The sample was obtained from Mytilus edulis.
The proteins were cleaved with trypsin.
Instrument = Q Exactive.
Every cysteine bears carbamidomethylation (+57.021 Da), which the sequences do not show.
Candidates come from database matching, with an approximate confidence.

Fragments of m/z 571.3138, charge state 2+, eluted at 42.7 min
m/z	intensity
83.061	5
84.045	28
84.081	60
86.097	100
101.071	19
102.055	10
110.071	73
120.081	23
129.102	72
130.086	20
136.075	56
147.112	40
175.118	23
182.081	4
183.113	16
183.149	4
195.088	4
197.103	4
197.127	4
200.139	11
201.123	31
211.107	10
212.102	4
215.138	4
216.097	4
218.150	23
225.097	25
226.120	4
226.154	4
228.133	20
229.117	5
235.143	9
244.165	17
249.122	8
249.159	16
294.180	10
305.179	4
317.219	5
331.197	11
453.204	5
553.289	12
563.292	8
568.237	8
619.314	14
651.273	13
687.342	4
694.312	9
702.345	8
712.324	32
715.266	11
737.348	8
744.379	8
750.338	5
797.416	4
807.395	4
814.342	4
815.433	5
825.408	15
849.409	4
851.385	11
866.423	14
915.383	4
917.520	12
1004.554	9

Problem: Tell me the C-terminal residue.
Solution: K, lysine.

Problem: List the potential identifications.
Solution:
  HSTTGLDIVAK: very strong, 99%

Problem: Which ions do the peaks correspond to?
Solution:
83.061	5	unknown
84.045	28	unknown
84.081	60	immonium K-NH3
86.097	100	immonium L/I
101.071	19	unknown
102.055	10	unknown
110.071	73	immonium H
120.081	23	unknown
129.102	72	y_1-H2O
130.086	20	y_1-NH3
136.075	56	unknown
147.112	40	y_1
175.118	23	unknown
182.081	4	unknown
183.113	16	unknown
183.149	4	unknown
195.088	4	unknown
197.103	4	a_2
197.127	4	unknown
200.139	11	y_2-H2O
201.123	31	y_2-NH3
211.107	10	unknown
212.102	4	unknown
215.138	4	unknown
216.097	4	unknown
218.150	23	y_2
225.097	25	b_2
226.120	4	unknown
226.154	4	unknown
228.133	20	unknown
229.117	5	unknown
235.143	9	unknown
244.165	17	unknown
249.122	8	unknown
249.159	16	unknown
294.180	10	unknown
305.179	4	unknown
317.219	5	y_3
331.197	11	unknown
453.204	5	unknown
553.289	12	unknown
563.292	8	unknown
568.237	8	unknown
619.314	14	unknown
651.273	13	unknown
687.342	4	unknown
694.312	9	b_7-H2O
702.345	8	unknown
712.324	32	b_7
715.266	11	unknown
737.348	8	unknown
744.379	8	unknown
750.338	5	unknown
797.416	4	a_8
807.395	4	b_8-H2O
814.342	4	unknown
815.433	5	unknown
825.408	15	b_8
849.409	4	unknown
851.385	11	unknown
866.423	14	unknown
915.383	4	unknown
917.520	12	y_9
1004.554	9	y_10

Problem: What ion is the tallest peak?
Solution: The ion immonium L/I gives the peak at m/z 86.097; it corresponds to the immonium ion of leucine or isoleucine.

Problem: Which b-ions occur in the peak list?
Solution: b2, b7 and b8.

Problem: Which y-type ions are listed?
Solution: y1, y2, y3, y9 and y10.

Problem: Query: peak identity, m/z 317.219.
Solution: The annotation at m/z 317.219 is y_3, which stands for the last 3 residues (VAK), charge 1+.